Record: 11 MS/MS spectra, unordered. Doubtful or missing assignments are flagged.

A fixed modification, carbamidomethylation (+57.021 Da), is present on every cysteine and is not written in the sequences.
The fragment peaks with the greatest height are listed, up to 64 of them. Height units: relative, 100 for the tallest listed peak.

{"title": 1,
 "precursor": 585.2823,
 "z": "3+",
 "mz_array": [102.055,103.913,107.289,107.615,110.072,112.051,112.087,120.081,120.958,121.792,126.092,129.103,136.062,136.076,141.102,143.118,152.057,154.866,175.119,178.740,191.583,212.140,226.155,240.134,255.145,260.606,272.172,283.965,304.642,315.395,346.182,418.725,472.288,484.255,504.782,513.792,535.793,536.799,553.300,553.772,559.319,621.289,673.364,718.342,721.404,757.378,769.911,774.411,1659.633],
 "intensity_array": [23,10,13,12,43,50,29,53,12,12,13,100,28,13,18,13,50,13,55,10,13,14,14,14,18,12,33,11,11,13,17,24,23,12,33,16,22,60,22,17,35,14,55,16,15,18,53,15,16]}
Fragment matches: -
Ranked matches: no confident match

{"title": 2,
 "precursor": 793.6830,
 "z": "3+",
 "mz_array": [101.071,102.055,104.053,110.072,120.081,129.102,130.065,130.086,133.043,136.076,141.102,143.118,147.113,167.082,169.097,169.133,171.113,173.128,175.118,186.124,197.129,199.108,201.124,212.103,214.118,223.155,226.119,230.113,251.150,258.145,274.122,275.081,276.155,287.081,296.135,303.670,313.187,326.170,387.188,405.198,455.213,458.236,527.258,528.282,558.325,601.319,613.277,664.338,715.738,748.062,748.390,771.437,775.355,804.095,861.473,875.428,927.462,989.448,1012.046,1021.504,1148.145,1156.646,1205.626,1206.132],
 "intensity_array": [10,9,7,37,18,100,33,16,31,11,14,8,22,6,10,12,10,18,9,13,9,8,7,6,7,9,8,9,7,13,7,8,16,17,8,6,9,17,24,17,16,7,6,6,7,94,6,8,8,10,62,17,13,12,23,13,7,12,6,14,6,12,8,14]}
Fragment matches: [(147.113, "y1"), (276.155, "y2"), (405.198, "y3"), (601.319, "y5"), (748.390, "y6"), (861.473, "y7"), (1021.504, "y8"), (775.355, "b7"), (989.448, "b9"), (129.102, "y1-H2O"), (130.086, "y1-NH3"), (258.145, "y2-H2O"), (387.188, "y3-H2O"), (875.428, "y15-H3PO4++"), (287.081, "b3-H2O"), (169.133, "int. PV-CO"), (173.128, "int. LS-CO"), (197.129, "int. PV"), (201.124, "int. LS"), (274.122, "int. CL"), (275.081, "int. CN"), (326.170, "int. PVE"), (455.213, "int. PVEE"), (458.236, "int. SRVD"), (102.055, "imm(E)"), (120.081, "imm(F)"), (133.043, "imm(C(cam))")]
Ranked matches:
1. GSCNLSRVDS[Phospho]TTCLFPVEEK: toss-up
2. GSCNLSRVDST[Phospho]TCLFPVEEK: toss-up
3. GSCNLSRVDSTT[Phospho]CLFPVEEK: long shot

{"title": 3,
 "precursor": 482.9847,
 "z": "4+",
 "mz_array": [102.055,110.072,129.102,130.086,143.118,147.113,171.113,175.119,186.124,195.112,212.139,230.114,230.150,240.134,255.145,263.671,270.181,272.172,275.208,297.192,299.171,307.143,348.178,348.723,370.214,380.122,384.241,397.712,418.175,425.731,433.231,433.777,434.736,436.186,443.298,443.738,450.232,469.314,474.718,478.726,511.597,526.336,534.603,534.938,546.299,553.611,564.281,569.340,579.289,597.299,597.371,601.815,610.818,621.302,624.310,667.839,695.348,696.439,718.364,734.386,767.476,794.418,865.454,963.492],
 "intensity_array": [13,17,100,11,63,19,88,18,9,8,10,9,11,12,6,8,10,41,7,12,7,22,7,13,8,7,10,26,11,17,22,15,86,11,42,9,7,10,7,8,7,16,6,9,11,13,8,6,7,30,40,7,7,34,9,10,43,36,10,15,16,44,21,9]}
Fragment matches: [(147.113, "y1"), (307.143, "y2"), (436.186, "y3"), (564.281, "y4"), (621.302, "y5"), (734.386, "y6"), (963.492, "y8"), (546.299, "y9++"), (610.818, "y10++"), (667.839, "y11++"), (718.364, "y12++"), (511.597, "y13+++"), (230.150, "b2"), (129.102, "y1-H2O"), (130.086, "y1-NH3"), (418.175, "y3-H2O"), (601.815, "y10-H2O++"), (212.139, "b2-H2O"), (299.171, "b3-H3PO4"), (380.122, "b3-NH3"), (474.718, "b8-H2O++"), (478.726, "precursor-NH3++++"), (102.055, "imm(E)")]
Ranked matches:
1. KTS[Phospho]PTNEKTQLGKECK: very likely
2. KT[Phospho]SPTNEKTQLGKECK: long shot

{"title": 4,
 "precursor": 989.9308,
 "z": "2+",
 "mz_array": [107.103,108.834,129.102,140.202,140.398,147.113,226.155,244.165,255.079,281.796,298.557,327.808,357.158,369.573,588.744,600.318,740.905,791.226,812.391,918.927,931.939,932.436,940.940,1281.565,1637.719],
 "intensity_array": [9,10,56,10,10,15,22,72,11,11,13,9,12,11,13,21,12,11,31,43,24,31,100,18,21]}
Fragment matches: -
Ranked matches: no reliable match

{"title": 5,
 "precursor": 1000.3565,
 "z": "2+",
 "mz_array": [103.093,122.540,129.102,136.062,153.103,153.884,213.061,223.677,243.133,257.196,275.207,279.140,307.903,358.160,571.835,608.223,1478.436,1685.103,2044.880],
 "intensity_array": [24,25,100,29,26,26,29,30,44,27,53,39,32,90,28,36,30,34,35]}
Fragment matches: -
Ranked matches: unknown

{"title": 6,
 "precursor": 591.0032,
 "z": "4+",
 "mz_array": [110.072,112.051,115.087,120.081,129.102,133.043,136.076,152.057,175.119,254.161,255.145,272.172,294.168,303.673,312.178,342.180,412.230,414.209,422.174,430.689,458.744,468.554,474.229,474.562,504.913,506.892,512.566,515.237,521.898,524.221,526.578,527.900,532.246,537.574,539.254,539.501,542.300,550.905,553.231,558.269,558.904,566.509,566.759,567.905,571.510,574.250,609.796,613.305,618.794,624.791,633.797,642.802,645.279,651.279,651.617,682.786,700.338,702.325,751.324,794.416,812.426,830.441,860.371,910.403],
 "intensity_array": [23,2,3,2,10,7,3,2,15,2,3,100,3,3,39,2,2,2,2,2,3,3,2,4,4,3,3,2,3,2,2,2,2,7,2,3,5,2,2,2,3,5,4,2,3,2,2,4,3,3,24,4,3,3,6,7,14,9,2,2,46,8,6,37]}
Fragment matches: -
Ranked matches: unidentified

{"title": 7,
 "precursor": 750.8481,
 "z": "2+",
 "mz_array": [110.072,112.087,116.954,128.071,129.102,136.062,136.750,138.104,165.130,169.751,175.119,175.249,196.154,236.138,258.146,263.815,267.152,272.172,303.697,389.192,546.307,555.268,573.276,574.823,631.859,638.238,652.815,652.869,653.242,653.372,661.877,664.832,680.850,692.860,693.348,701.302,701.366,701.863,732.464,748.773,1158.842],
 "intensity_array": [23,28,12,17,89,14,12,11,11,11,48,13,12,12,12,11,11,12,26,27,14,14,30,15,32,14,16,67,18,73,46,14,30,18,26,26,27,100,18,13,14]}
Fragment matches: -
Ranked matches: no reliable match

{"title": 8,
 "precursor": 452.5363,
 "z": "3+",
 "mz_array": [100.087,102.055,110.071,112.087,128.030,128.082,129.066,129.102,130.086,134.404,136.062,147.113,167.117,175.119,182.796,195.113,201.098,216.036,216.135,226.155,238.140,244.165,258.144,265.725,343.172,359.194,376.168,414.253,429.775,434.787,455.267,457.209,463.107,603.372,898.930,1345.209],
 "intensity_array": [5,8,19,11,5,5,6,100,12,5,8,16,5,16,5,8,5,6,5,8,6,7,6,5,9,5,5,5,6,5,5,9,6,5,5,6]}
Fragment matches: -
Ranked matches: none found

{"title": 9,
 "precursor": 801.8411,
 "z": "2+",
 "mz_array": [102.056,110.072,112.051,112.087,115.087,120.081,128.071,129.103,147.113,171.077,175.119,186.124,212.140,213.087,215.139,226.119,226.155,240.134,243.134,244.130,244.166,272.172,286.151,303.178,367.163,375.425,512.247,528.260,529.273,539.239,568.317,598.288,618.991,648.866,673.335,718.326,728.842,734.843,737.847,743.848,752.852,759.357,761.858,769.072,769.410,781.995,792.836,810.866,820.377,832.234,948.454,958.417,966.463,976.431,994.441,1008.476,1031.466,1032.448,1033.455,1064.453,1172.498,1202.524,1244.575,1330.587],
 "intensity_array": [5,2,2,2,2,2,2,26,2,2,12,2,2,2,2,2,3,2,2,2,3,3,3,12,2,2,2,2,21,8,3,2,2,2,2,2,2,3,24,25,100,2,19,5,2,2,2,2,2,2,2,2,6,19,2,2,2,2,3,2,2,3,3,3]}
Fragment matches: -
Ranked matches: unidentified

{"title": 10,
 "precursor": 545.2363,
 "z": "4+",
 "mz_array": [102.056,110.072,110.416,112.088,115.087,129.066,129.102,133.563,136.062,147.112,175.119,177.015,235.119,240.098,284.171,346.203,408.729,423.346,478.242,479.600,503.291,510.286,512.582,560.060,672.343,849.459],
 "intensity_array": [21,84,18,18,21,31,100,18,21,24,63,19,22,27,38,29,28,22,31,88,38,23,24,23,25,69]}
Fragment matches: -
Ranked matches: unassigned

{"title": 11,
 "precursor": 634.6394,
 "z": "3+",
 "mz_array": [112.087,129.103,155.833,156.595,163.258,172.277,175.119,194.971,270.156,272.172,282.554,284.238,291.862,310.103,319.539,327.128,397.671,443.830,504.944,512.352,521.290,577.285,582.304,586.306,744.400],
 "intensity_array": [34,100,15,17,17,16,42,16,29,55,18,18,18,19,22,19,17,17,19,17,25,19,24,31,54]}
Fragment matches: -
Ranked matches: unidentified

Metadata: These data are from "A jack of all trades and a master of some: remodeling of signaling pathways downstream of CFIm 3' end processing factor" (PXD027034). Organism of origin: Homo sapiens. Urea lysis, reduction and alkylation, Lys-C/trypsin digestion, C18 desalting, TMT 6-plex labelling, IMAC phosphopeptide enrichment; nano-LC C18 90 min gradient, Q Exactive HF, top-10 data-dependent acquisition. Spectrometer: Q Exactive HF.